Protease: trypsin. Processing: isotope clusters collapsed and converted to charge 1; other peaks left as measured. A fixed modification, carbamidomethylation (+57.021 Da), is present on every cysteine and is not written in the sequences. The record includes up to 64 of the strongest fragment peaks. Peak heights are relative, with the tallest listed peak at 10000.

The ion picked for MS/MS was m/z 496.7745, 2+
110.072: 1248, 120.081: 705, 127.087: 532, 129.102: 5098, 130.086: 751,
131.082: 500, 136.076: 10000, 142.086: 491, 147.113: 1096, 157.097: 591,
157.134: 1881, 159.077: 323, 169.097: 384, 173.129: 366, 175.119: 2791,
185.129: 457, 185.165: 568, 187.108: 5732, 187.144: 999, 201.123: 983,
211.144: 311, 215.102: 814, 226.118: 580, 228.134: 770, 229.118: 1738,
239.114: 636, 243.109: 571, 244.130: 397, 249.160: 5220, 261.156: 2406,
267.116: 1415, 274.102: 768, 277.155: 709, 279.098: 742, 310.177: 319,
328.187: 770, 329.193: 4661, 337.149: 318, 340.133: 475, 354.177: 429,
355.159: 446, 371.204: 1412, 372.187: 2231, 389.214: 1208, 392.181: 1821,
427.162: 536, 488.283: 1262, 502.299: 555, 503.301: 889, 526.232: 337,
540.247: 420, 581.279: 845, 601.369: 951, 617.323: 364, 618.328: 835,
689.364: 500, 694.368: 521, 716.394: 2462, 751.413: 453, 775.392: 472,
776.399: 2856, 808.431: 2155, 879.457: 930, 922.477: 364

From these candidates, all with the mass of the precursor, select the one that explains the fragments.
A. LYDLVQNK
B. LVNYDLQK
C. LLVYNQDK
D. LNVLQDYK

(A)

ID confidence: 99%
What each peak is:
147.113  y(1) +K
261.156  y(2) +N
389.214  y(3) +Q
488.283  y(4) +V
601.369  y(5) +L
716.394  y(6) +D
879.457  y(7) +Y
277.155  b(2) +LY
392.181  b(3) +D
129.102  y(1)-H2O
130.086  y(1)-NH3
244.130  y(2)-NH3
371.204  y(3)-H2O
372.187  y(3)-NH3
249.160  a(2)
328.187  int(DLV)
136.076  immonium Y